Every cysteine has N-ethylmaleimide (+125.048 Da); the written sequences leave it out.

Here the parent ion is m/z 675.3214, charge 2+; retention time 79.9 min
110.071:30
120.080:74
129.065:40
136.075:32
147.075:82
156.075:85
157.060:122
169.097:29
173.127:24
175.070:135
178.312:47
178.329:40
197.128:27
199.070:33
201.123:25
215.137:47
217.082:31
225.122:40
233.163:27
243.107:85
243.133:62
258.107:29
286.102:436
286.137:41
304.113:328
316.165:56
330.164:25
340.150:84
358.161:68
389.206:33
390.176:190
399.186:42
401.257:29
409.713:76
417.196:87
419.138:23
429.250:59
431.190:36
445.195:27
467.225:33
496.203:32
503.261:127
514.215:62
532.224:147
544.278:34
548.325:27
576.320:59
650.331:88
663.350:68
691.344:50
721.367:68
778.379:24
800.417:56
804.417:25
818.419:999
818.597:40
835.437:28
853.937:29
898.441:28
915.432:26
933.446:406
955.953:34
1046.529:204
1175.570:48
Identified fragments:
110.071 Imm-H
120.080 Imm-F
147.075 a2
156.075 y1
157.060 b2-H2O
169.097 internal PA
175.070 b2
199.070 internal SE-H2O
215.137 internal EL-CO
217.082 internal SE
225.122 internal EL-H2O
243.107 y2
243.133 internal EL
286.102 b3-H2O
304.113 b3
316.165 internal PAF
330.164 internal SEL
340.150 internal ELD-H2O
358.161 internal ELD
390.176 y3
399.186 b4-H2O
409.713 y7^2
417.196 b4
429.250 internal PAFI
431.190 internal DPAF
445.195 internal SELD
467.225 y8^2
503.261 y4
514.215 b5-H2O
532.224 b5
576.320 internal PAFIF
650.331 y5
663.350 internal PAFIFS
721.367 y6
800.417 y7-H2O
818.419 y7
915.432 y8-H2O
933.446 y8
1046.529 y9
1175.570 y10
Sequences that fit:
1. SSELDPAFIFSH: 99%
Calculated monoisotopic mass: 1348.6299 Da
Precursor mass error: -1.2 ppm
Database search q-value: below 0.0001
Specificity: one end was not made by the enzyme
Order not fixed by the main ion series: none

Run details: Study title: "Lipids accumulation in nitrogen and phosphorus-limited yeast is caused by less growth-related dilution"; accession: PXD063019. Species in the dataset: Yarrowia lipolytica and Rhodotorula toruloides. Recorded for this sample: strain: IFO0880; material: cells; method: label-free data-dependent acquisition, Orbitrap Fusion Lumos. Enzyme used for proteolysis: trypsin. Fragmentation: HCD.